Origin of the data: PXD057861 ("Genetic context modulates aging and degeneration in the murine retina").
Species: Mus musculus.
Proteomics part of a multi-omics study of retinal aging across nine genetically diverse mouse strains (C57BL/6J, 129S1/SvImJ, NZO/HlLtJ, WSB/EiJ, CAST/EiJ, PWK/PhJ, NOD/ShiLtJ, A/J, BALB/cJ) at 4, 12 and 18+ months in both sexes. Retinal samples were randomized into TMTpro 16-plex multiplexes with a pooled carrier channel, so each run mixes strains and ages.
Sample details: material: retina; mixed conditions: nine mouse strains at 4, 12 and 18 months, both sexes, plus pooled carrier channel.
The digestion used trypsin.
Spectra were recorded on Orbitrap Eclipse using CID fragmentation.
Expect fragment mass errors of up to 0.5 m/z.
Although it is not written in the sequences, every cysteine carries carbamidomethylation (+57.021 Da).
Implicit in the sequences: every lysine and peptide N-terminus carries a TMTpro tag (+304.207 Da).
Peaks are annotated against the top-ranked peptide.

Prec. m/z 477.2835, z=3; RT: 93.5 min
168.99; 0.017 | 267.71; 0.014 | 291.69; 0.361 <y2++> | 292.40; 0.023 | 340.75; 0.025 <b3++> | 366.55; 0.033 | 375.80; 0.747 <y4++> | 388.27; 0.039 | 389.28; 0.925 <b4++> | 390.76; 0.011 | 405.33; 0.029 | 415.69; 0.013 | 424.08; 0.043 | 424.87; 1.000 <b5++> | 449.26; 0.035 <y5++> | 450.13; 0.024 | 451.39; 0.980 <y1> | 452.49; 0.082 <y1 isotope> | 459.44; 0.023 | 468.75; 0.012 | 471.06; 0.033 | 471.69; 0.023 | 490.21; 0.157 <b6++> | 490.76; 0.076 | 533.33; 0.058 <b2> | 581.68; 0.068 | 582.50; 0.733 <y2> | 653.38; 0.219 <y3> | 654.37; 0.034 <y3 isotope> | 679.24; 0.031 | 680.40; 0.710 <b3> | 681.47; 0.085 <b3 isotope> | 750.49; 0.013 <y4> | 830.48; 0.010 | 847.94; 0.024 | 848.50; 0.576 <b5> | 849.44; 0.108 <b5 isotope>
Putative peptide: LDFPAMK
Probability correct: 99%
Mods: only the fixed ones
Molecular formula: C54[13C]14H110N10[15N]4O16S
Calculated mass: 1428.8296 Da
Precursor mass error: -0.7 ppm
Intensity explained: 93%
Cleavages seen: 5 of 6
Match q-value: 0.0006
Source protein: Lactoylglutathione lyase (Glo1, Q9CPU0)
Neutral mass: 1428.829 Da
Residues the ladder does not order: L1-D2